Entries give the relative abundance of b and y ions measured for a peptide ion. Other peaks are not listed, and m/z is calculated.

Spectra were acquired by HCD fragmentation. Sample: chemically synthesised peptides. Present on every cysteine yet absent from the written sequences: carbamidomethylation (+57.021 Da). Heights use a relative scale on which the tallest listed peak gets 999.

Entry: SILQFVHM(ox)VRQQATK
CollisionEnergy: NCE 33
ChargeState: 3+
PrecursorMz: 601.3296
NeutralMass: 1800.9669
ions:
- {mz: 147.113, intensity: 669, ann: "y1"}
- {mz: 201.123, intensity: 999, ann: "b2"}
- {mz: 248.160, intensity: 150, ann: "y2"}
- {mz: 314.207, intensity: 151, ann: "b3"}
- {mz: 319.198, intensity: 69, ann: "y3"}
- {mz: 442.266, intensity: 61, ann: "b4"}
- {mz: 489.263, intensity: 118, ann: "y8++"}
- {mz: 557.793, intensity: 464, ann: "y9++"}
- {mz: 607.327, intensity: 329, ann: "y10++"}
- {mz: 678.366, intensity: 83, ann: "b11++"}
- {mz: 680.861, intensity: 798, ann: "y11++"}
- {mz: 731.416, intensity: 109, ann: "y6"}
- {mz: 744.891, intensity: 424, ann: "y12++"}
- {mz: 801.433, intensity: 744, ann: "y13++"}
- {mz: 830.484, intensity: 103, ann: "y7"}
- {mz: 977.520, intensity: 59, ann: "y8"}
- {mz: 1114.579, intensity: 105, ann: "y9"}

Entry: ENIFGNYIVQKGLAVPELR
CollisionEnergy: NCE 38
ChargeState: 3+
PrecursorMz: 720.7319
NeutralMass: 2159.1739
ions:
- {mz: 175.119, intensity: 480, ann: "y1"}
- {mz: 244.093, intensity: 867, ann: "b2"}
- {mz: 288.203, intensity: 440, ann: "y2"}
- {mz: 357.177, intensity: 113, ann: "b3"}
- {mz: 491.806, intensity: 91, ann: "y9++"}
- {mz: 514.298, intensity: 742, ann: "y4"}
- {mz: 613.367, intensity: 226, ann: "y5"}
- {mz: 684.404, intensity: 420, ann: "y6"}
- {mz: 797.488, intensity: 141, ann: "y7"}
- {mz: 828.975, intensity: 50, ann: "y15++"}
- {mz: 854.509, intensity: 999, ann: "y8"}
- {mz: 902.509, intensity: 39, ann: "y16++"}
- {mz: 982.604, intensity: 454, ann: "y9"}
- {mz: 1110.663, intensity: 440, ann: "y10"}
- {mz: 1209.731, intensity: 423, ann: "y11"}
- {mz: 1322.815, intensity: 103, ann: "y12"}

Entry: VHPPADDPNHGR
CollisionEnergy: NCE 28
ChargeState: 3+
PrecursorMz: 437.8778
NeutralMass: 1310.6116
ions:
- {mz: 175.119, intensity: 19, ann: "y1"}
- {mz: 232.140, intensity: 10, ann: "y2"}
- {mz: 237.135, intensity: 354, ann: "b2"}
- {mz: 290.651, intensity: 87, ann: "y5++"}
- {mz: 348.165, intensity: 31, ann: "y6++"}
- {mz: 369.199, intensity: 16, ann: "y3"}
- {mz: 405.678, intensity: 12, ann: "y7++"}
- {mz: 483.242, intensity: 30, ann: "y4"}
- {mz: 489.723, intensity: 220, ann: "y9++"}
- {mz: 538.249, intensity: 999, ann: "y10++"}
- {mz: 580.295, intensity: 136, ann: "y5"}
- {mz: 695.322, intensity: 34, ann: "y6"}
- {mz: 732.331, intensity: 28, ann: "b7"}
- {mz: 881.386, intensity: 17, ann: "y8"}
- {mz: 978.439, intensity: 34, ann: "y9"}

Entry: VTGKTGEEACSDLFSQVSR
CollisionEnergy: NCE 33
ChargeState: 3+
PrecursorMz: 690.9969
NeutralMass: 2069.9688
ions:
- {mz: 175.119, intensity: 104, ann: "y1"}
- {mz: 201.123, intensity: 201, ann: "b2"}
- {mz: 262.151, intensity: 190, ann: "y2"}
- {mz: 361.219, intensity: 147, ann: "y3"}
- {mz: 362.193, intensity: 16, ann: "y6++"}
- {mz: 386.240, intensity: 31, ann: "b4"}
- {mz: 401.701, intensity: 15, ann: "b8++"}
- {mz: 437.219, intensity: 52, ann: "b9++"}
- {mz: 487.287, intensity: 34, ann: "b5"}
- {mz: 489.278, intensity: 174, ann: "y4"}
- {mz: 517.235, intensity: 10, ann: "b10++"}
- {mz: 576.310, intensity: 899, ann: "y5"}
- {mz: 618.264, intensity: 100, ann: "b12++"}
- {mz: 723.378, intensity: 999, ann: "y6"}
- {mz: 802.394, intensity: 134, ann: "b8"}
- {mz: 836.462, intensity: 349, ann: "y7"}
- {mz: 873.431, intensity: 221, ann: "b9"}
- {mz: 907.423, intensity: 44, ann: "y16++"}
- {mz: 935.934, intensity: 78, ann: "y17++"}
- {mz: 951.489, intensity: 275, ann: "y8"}
- {mz: 986.457, intensity: 62, ann: "y18++"}
- {mz: 1033.462, intensity: 45, ann: "b10"}
- {mz: 1038.521, intensity: 394, ann: "y9"}
- {mz: 1198.552, intensity: 106, ann: "y10"}
- {mz: 1235.521, intensity: 164, ann: "b12"}
- {mz: 1269.589, intensity: 31, ann: "y11"}
- {mz: 1348.605, intensity: 29, ann: "b13"}
- {mz: 1398.632, intensity: 15, ann: "y12"}